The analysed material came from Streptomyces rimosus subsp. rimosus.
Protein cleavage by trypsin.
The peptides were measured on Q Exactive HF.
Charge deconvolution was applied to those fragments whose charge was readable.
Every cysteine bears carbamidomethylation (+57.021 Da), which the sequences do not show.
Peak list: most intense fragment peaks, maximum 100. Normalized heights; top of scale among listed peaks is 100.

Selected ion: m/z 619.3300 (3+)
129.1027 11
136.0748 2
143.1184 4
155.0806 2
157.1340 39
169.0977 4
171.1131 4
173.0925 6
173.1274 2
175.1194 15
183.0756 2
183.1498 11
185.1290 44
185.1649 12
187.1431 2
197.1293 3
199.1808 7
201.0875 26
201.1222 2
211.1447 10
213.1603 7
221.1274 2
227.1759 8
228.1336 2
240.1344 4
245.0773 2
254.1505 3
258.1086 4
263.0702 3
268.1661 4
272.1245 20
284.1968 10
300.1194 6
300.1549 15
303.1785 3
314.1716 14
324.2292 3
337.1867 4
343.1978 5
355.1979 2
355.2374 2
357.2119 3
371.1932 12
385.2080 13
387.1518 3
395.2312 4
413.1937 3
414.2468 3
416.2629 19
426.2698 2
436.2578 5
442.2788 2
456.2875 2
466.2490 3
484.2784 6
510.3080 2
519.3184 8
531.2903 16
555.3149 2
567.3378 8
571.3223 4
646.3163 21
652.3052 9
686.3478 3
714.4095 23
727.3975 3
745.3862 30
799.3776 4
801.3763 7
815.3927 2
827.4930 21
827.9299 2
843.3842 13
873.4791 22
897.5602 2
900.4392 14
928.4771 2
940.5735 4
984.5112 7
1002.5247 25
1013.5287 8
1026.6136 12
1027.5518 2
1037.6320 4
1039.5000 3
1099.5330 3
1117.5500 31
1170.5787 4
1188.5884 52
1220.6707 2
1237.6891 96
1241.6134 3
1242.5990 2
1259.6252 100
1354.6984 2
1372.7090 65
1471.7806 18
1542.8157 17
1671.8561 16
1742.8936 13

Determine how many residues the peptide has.
It contains 17 residues.

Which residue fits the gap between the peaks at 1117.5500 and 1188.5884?
Spacing 71.0384 -> alanine (A), residue mass 71.0371.

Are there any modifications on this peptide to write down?
None.

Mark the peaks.
175.12 is y1, 303.18 is y2, 416.26 is y3, 531.29 is y4, 646.32 is y5, 745.39 is y6, 873.48 is y7, 1002.52 is y8, 1117.55 is y9, 1188.59 is y10, 1259.63 is y11, 1372.71 is y12, 1471.78 is y13, 1542.82 is y14, 1671.86 is y15, 1742.89 is y16, 185.13 is b2, 314.17 is b3, 385.21 is b4, 484.28 is b5, 984.51 is y8-H2O, 1099.53 is y9-H2O, 1170.58 is y10-H2O, 1241.61 is y11-H2O, 1242.60 is y11-NH3, 1354.70 is y12-H2O, 157.13 is a2, 357.21 is a4, 143.12 is int. AV-CO, 171.11 is int. AV, 173.09 is int. AE-CO, 183.08 is int. AE-H2O, 185.16 is int. VI-CO, 201.09 is int. AE, 213.16 is int. VI, 245.08 is int. DE, 258.11 is int. AAD, 272.12 is int. AEA, 284.20 is int. AVI, 300.15 is int. EAV, 343.20 is int. KVD, 355.24 is int. AVIA, 371.19 is int. AEAV, 387.15 is int. AADE

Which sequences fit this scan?
LAEAVIAADEKVDDLQR 99%

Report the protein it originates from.
Phosphate-specific transport system accessory protein PhoU (SRIMR7_16395, A0ABY3Z0C0), residues 41 to 57.

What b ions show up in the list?
b2, b3, b4 and b5.